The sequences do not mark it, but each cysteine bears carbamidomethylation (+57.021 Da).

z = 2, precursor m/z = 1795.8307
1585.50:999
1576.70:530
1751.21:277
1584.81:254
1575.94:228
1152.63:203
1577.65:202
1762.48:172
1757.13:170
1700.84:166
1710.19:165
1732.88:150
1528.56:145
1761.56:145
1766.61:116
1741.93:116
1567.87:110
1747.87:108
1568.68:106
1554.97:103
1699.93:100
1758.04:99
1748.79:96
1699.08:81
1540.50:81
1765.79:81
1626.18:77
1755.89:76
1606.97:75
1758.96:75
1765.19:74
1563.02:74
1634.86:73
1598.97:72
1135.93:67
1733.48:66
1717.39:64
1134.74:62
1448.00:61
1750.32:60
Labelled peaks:
y27++: 1584.81
y10: 1152.63
b15: 1732.88
y15 or y29++: 1699.08
y10-H2O: 1134.74
Plausible peptides: {"HGLDNYRGYSLGNWVCAAKFESNFNTQATNR": "60%"}
Observed mass: 3589.647 Da

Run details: The sample originates from Gallus gallus. Conditions of this sample: strain: Lohmann Tradition laying hens; material: egg vitelline membrane; time: 28 days storage; treatment: storage at 4 °C. The enzyme used for digestion was trypsin. The measurements were made on LTQ Orbitrap Velos. Fragment m/z values are accurate only to about 0.5.